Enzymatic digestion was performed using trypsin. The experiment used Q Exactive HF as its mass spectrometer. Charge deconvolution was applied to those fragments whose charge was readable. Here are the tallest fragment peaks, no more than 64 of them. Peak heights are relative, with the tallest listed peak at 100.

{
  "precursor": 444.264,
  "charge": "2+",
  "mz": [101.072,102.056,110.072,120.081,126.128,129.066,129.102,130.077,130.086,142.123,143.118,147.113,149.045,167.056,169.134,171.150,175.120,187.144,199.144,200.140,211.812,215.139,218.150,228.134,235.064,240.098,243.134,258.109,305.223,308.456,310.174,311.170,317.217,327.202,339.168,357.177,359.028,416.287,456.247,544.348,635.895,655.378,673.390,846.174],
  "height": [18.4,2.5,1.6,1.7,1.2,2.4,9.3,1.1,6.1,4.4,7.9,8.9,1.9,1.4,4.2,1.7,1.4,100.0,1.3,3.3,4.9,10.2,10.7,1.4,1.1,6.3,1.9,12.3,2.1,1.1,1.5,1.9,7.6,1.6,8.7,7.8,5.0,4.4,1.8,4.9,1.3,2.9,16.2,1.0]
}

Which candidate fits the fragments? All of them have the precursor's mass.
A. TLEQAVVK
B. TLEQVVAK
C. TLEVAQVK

The answer is B.

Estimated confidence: near certain
Assignments: imm(Q) 101.072; imm(E) 102.056; y1-H2O 129.102; y1-NH3 130.086; y1 147.113; internal VV-CO 171.150; a2 187.144; internal VV 199.144; y2-H2O 200.140; b2 215.139; y2 218.150; internal QV 228.134; internal EQ-H2O 240.098; internal LE 243.134; internal EQ 258.109; y3 317.217; internal QVV 327.202; internal EQV-H2O 339.168; internal EQV 357.177; y4 416.287; internal EQVV 456.247; y5 544.348; y6-H2O 655.378; y6 673.390